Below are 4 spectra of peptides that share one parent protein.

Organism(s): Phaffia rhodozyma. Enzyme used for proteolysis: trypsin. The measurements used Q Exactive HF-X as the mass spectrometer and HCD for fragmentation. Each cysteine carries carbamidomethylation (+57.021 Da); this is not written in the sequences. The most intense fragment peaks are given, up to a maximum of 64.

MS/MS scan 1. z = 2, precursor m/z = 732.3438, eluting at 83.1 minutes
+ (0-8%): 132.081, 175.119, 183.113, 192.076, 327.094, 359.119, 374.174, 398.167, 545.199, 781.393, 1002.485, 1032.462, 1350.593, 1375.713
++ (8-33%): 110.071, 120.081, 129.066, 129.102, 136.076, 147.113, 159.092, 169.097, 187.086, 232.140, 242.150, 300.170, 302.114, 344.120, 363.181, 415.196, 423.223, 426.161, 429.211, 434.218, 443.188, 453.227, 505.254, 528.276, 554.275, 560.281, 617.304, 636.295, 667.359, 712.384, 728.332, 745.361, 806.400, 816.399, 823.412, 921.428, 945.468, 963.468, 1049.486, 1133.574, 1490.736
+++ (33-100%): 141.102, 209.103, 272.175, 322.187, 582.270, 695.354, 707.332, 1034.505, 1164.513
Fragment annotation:
ion	m/z
y11	1164.513
y7	707.332
a2	272.175
y8	806.400
b2	300.170
y9	921.428
y10	1049.486
y6	636.295
b3	415.196
imm(W)	159.092
y5	505.254
y4	434.218
y2	232.140
y3	363.181
y1	175.119
y10-NH3	1032.462
int DQD	359.119
y12	1350.593
int WDQD	545.199
Best candidate: IWDQDVAMAAMGR
Estimated probability: 0.99
Next best: none close

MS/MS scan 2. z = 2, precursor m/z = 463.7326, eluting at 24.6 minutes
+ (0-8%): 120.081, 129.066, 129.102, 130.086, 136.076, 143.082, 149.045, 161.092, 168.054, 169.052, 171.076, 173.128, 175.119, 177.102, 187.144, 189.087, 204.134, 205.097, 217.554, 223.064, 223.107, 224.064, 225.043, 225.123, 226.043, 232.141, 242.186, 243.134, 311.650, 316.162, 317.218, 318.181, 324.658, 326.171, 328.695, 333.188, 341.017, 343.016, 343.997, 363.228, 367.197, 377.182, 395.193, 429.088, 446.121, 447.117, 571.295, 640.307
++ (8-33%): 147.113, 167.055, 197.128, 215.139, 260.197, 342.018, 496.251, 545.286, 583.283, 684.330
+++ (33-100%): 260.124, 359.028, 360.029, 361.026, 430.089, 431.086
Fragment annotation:
ion	m/z
y6	684.330
a2	215.139
y5	583.283
y4	496.251
y3	333.188
b3-H2O	326.171
y2	232.141
y1	175.119
b2-H2O	225.123
imm(Y)	136.076
b2	243.134
y3-NH3	316.162
Best candidate: EITSYTGR
Estimated probability: 0.99
Next best: none close

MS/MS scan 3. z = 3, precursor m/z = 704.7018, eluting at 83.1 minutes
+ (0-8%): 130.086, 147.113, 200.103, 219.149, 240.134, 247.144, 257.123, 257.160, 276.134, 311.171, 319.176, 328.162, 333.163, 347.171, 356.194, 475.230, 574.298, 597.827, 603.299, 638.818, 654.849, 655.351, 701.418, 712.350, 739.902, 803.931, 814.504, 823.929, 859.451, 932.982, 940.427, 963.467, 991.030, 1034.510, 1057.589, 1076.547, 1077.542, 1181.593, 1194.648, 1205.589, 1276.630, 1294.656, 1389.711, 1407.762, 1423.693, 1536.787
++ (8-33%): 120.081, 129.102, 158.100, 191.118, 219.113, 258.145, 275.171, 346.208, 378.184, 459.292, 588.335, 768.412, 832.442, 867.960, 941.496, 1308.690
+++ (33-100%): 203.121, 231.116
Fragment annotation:
ion	m/z
a2	203.121
b2	231.116
y16 2+	832.442
imm(F)	120.081
y18 2+	941.496
y17 2+	867.960
b3	378.184
y3	346.208
y14 2+	768.412
int FA-CO	191.118
y2-NH3	258.145
y4	459.292
y5	588.335
y2	275.171
int FA	219.113
y11	1308.690
y1-H2O	129.102
int FAG	276.134
y1	147.113
y9	1057.589
y2-H2O	257.160
y10	1194.648
y15 2+	803.931
y6	701.418
y11 2+ M+1	655.351
int AQ	200.103
y11 2+	654.849
y16-NH3 2+	823.929
y18-NH3 2+	932.982
int AGAG	257.123
y10 2+	597.827
y1-NH3	130.086
int VF-CO	219.149
y13 2+	739.902
int VF	247.144
y17-NH3 2+	859.451
y12	1407.762
y7	814.504
int FAGA	347.171
y19 2+	991.030
Best candidate: MVFAGAGAVNHDQLIELAQK
Estimated probability: 0.99
Next best: none close

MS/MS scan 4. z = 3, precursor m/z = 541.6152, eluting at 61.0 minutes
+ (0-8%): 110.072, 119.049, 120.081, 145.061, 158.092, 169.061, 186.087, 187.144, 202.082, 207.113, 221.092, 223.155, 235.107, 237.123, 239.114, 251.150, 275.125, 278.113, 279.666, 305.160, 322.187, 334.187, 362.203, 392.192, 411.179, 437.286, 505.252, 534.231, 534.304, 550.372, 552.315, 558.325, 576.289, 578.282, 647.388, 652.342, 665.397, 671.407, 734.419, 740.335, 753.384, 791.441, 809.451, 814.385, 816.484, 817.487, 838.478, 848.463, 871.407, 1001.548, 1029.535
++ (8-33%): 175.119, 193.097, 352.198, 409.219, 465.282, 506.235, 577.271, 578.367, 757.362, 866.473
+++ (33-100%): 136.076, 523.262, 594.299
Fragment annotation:
ion	m/z
imm(Y)	136.076
y5	594.299
y4	523.262
b3	352.198
b9	866.473
b4	465.282
y3	409.219
int GY-CO	193.097
y1	175.119
y4-NH3	506.235
y5-NH3	577.271
b5	578.367
y6	757.362
int YA-CO	207.113
y2	322.187
y7	814.385
y8	871.407
imm(H)	110.072
a4	437.286
int YA	235.107
b6	665.397
int GY	221.092
b3-H2O	334.187
b9-H2O	848.463
int HI	251.150
b10	1029.535
a2	187.144
b7-H2O	734.419
y3-NH3	392.192
imm(F)	120.081
y2-NH3	305.160
b6-H2O	647.388
int HI-CO	223.155
y1-NH3	158.092
a9	838.478
int NS	202.082
int AN	186.087
y4-H2O	505.252
int TH	239.114
a5	550.372
int GGY	278.113
y5-H2O	576.289
b8-H2O	791.441
y6-NH3	740.335
b8	809.451
int SG	145.061
Best candidate: LTHILSSGGYANSFR
Estimated probability: 0.99
Next best: none close

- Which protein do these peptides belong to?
  mitochondrial processing peptidase (A0A0F7SIP6).

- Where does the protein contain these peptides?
  EITSYTGR (108-115), MVFAGAGAVNHDQLIELAQK (210-229), LTHILSSGGYANSFR (309-323), IWDQDVAMAAMGR (433-445).

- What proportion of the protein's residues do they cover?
  Out of 464 residues, 56; that is 12%.